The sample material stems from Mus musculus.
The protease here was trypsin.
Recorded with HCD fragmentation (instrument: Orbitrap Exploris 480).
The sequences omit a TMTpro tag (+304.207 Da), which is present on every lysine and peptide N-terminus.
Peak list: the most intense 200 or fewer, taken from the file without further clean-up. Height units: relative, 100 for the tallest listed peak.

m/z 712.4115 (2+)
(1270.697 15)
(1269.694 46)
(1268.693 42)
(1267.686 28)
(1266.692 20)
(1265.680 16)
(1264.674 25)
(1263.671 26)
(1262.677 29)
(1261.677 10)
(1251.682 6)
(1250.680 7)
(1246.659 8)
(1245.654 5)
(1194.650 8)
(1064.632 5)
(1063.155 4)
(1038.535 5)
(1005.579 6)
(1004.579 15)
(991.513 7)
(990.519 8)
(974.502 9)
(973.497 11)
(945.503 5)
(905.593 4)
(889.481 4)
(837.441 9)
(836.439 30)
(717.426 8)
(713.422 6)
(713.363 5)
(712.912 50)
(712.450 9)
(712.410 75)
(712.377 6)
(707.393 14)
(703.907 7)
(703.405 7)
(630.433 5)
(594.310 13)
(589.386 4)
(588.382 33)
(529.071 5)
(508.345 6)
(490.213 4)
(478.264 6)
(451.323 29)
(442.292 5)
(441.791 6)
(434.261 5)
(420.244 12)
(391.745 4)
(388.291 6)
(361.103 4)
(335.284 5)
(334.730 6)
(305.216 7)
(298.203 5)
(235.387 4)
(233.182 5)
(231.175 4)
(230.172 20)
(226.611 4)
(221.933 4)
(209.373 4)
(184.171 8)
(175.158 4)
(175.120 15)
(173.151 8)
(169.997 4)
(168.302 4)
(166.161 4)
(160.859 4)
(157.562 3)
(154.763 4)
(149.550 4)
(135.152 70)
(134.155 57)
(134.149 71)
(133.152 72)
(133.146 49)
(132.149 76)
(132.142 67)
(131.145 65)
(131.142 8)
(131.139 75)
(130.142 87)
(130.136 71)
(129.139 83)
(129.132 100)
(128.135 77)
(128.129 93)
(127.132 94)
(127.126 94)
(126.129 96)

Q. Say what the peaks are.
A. 451.323 [y(1) +K], 588.382 [y(2) +H], 717.426 [y(3) +E], 1004.579 [y(6) +SSL], 420.244 [b(1) +D], 594.310 [b(3) +SS], 707.393 [b(4) +L], 836.439 [b(5) +E], 973.497 [b(6) +H], 945.503 [a(6)], 703.405 [p-H2O 2+], 712.410 [p 2+], 305.216 [whole tag], 126.129 [reporter ion], 127.126 [reporter ion], 127.132 [reporter ion], 128.129 [reporter ion], 128.135 [reporter ion], 129.132 [reporter ion], 129.139 [reporter ion], 130.136 [reporter ion], 130.142 [reporter ion], 131.139 [reporter ion], 131.142 [reporter ion], 131.145 [reporter ion], 132.142 [reporter ion], 132.149 [reporter ion], 133.146 [reporter ion], 133.152 [reporter ion], 134.149 [reporter ion], 134.155 [reporter ion], 135.152 [reporter ion], 589.386 [y(2) isotope], 703.907 [p-H2O 2+ isotope], 712.912 [p 2+ isotope], 837.441 [b(5) isotope], 974.502 [b(6) isotope], 1005.579 [y(6) isotope]

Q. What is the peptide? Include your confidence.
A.
1. DSSLEHK: 99%

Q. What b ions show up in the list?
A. b1, b3, b4, b5 and b6.

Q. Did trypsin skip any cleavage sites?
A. None were missed.